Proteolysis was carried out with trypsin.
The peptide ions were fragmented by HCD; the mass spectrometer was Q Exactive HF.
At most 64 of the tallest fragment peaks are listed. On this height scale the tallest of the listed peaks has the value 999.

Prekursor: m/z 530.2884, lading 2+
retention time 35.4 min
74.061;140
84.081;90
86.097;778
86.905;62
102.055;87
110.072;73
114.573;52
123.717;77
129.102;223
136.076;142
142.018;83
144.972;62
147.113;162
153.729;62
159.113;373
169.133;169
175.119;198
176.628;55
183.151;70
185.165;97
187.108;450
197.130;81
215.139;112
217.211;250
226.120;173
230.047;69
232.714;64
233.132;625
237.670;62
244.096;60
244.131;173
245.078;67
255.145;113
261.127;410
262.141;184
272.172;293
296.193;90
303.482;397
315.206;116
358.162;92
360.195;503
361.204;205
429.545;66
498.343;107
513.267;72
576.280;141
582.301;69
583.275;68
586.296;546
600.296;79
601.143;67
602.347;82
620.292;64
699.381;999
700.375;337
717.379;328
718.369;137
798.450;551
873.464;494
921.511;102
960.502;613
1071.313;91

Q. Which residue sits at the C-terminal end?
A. Lysine [K].

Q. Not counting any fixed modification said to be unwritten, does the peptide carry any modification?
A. No.

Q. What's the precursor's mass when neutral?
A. It is 1058.562 Da, since (m/z − 1.00728) × 2 gives that value.

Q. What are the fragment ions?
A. 147.11 y1, 262.14 y2, 361.20 y3, 602.35 y5, 717.38 y6, 873.46 y8, 960.50 y9, 187.11 b2, 244.13 b3, 699.38 b7, 798.45 b8, 129.10 y1-H2O, 226.12 b3-H2O, 159.11 a2, 244.10 int DQ, 84.08 imm(K-NH3), 86.10 imm(L/I)

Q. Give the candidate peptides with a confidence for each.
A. VSGVDQIVDK
Probability: 99%

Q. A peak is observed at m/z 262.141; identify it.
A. m/z 262.141 is labelled y2, which refers to the last 2 residues (DK), charge 1+.